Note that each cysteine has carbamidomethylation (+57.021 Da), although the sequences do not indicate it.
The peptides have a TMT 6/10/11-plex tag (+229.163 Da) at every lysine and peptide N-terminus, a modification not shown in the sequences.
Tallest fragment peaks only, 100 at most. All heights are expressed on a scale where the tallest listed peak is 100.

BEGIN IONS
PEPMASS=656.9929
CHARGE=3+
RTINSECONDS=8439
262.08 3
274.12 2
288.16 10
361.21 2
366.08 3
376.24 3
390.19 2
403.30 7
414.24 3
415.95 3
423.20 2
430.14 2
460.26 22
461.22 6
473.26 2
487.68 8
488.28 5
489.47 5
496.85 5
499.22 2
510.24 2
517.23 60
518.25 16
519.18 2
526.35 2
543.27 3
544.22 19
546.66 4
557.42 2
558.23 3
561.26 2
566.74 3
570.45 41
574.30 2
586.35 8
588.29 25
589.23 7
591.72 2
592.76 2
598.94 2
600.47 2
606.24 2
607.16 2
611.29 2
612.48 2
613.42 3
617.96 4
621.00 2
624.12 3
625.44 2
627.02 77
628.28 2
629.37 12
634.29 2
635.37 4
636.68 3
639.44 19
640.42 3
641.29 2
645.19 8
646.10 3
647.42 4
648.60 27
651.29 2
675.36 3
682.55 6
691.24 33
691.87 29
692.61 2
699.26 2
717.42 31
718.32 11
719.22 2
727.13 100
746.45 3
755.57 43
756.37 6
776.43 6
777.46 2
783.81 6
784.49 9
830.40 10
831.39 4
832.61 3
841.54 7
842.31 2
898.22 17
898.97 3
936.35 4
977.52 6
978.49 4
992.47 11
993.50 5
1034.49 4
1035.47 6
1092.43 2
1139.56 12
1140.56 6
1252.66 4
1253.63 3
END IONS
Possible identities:
1. ADTGTTSEFIEAGGDIR - confident
PTMs: only the fixed ones
Chemical formula: C80[13C]4H134N21[15N]O32
Calculated mass: 1967.9639 Da
Error: -3.6 ppm
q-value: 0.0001
From protein: Fibrinogen alpha chain (Fga, P06399)
Position in protein: 20-36
Organism: Rattus norvegicus
Peak assignments: y2 = 288.16; y3 = 403.30; y4 = 460.26; y6 = 588.29; y7 = 717.42; y8 = 830.40; y9 = 977.52; b4 = 574.30; b5 = 675.36; b6 = 776.43; b8 = 992.47; b9 = 1139.56; b9^2+ = 570.45; b10 = 1252.66; b10^2+ = 627.02; b11^2+ = 691.24; b13^2+ = 755.57; b16^2+ = 898.22; b8-H2O^2+ = 487.68; y5 or b3 = 517.23; y14^2+ or b12^2+ = 727.13; y4 isotope = 461.22; y6 isotope = 589.23; y7 isotope = 718.32; y8 isotope = 831.39; y9 isotope = 978.49; b8 isotope = 993.50; b9 isotope = 1140.56; b10 isotope = 1253.63

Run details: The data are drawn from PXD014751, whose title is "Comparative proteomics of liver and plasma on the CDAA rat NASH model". Sample: Rattus norvegicus. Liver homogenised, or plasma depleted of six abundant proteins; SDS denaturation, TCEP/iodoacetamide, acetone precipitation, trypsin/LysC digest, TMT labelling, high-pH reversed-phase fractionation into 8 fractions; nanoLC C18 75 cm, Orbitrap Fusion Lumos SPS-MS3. Sample conditions: strain: Han Wistar (RjHan:WI); time: 12 weeks on diet; diet: CDAA and CSAA animals mixed in one TMT plex. Proteins were subjected to digestion with trypsin. For these measurements the instrument was Orbitrap Fusion Lumos and fragmentation was done by CID. Fragment tolerance: 0.5 m/z.